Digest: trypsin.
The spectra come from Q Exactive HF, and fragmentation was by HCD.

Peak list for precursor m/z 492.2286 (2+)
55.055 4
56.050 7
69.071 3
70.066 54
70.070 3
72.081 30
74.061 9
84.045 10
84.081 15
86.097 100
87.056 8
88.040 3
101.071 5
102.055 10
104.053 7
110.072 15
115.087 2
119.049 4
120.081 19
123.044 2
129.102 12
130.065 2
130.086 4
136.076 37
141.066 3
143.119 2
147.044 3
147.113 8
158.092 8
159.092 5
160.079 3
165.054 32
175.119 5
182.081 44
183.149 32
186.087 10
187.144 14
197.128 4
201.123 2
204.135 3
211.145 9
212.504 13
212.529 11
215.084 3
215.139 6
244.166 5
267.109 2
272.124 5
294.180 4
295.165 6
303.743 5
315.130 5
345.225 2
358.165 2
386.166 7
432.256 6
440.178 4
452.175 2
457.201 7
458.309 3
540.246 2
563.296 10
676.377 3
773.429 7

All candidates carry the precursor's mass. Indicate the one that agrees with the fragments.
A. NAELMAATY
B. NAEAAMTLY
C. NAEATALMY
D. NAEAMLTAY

B; NAEAAMTLY. The b and y ion matches total 3 for A, 6 for B, 4 for C and 4 for D.

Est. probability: 99%
Labelled peaks:
imm. L/I: 86.097
y1+: 182.081
imm. Y: 136.076
imm. E-H2O: 84.045
imm. E: 102.055
b2+: 186.087
imm. T: 74.061
a2+: 158.092
a1+: 87.056
b4+: 386.166
imm. M: 104.053
b5+: 457.201
y2+: 295.165
b3+: 315.130
int. AEA: 272.124
b5-NH3+: 440.178